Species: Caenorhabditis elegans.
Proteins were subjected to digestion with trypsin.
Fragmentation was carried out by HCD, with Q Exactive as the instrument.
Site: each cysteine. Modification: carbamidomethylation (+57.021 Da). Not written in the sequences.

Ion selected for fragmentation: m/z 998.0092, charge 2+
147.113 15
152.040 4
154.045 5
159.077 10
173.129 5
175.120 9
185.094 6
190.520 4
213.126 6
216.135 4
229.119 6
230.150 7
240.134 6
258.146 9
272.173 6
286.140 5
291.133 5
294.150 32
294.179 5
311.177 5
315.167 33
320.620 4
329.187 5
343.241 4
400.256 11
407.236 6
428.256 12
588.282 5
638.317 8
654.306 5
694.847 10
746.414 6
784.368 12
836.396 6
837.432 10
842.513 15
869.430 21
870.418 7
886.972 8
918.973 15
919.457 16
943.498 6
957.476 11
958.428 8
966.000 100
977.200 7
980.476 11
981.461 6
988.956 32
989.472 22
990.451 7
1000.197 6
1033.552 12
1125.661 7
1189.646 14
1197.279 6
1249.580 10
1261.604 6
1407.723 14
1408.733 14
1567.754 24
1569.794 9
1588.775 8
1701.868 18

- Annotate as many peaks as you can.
  y1 +K at 147.113; y2 +M(ox) at 294.150; y3 +I at 407.236; y6 +PEL at 746.414; y8 +MR at 1033.552; y10 +GV at 1189.646; y12 +SM at 1407.723; y13 +C at 1567.754; y13(2+) at 784.368; y15(2+) +GI at 869.430; y16(2+) +V at 918.973; b2 +SA at 159.077; b3 +V at 258.146; b4 +G at 315.167; b5 +I at 428.256; b6 +C at 588.282; b12 at 1249.580; b15 +PEL at 1588.775; b16 +I at 1701.868; y15-64(2+) at 837.432; y16-64(2+) at 886.972; b3-18 at 240.134; a3 at 230.150; a5 at 400.256; precursor-64(2+) at 966.000; precursor-17(2+) at 989.472; y12 isotope at 1408.733

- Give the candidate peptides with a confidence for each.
    SAVGICSMGVMRPELIM(ox)K (very likely, 90%)

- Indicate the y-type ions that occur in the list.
  y1, y2, y3, y6, y8, y10, y12, y13, y15 and y16.

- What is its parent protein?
  V-type proton ATPase 16 kDa proteolipid subunit c 2 (vha-2, C0HLB3), residues 40 to 57.

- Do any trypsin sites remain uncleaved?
  No.

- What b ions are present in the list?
  b2, b3, b4, b5, b6, b12, b15 and b16.